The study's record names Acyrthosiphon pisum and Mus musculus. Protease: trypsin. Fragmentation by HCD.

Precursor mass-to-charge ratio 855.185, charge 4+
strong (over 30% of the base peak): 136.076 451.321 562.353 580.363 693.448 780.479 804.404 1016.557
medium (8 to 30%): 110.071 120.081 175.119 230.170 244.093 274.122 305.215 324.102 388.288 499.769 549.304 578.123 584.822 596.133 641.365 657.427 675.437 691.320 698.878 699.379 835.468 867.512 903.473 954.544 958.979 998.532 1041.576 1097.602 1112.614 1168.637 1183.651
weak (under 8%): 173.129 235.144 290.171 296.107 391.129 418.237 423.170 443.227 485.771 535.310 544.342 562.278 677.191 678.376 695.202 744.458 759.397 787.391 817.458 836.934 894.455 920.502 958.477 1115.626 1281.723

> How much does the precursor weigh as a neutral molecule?
(m/z − 1.00728) × 4 = 3416.711 Da.

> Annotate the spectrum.
ion	m/z
immonium F	120.081
immonium Y	136.076
internal EN	244.093
internal LC[Carbamidomethyl]	274.122
internal C[Carbamidomethyl]Y-CO	296.107
tag ion	305.215
internal C[Carbamidomethyl]Y	324.102
internal NEM[Oxidation]	391.129
b4²⁺	418.237
internal C[Carbamidomethyl]YV	423.170
y1	451.321
b5²⁺	499.769
b2-H2O	544.342
b6²⁺	549.304
b2	562.353
y2	580.363
b7²⁺	584.822
b8²⁺	641.365
b3-H2O	657.427
b3	675.437
y11²⁺	678.376
y3	693.448
b9²⁺	698.878
b9²⁺+i	699.379
y4	780.479
b4-H2O	817.458
b4	835.468
b11²⁺	836.934
y5	867.512
y6	954.544
b13²⁺	958.477
b13²⁺+i	958.979
b5	998.532
y7	1041.576
b6	1097.602
y8	1112.614
b7	1168.637
y9	1183.651
b8	1281.723

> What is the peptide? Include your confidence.
EK[TMTpro]LC[Carbamidomethyl]YVALDFENEM[Oxidation]ATAASSSSLEK[TMTpro] (prob. 95%); alternatively K[TMTpro]ELC[Carbamidomethyl]YVALDFENEM[Oxidation]ATAASSSSLEK[TMTpro] (prob. 5%)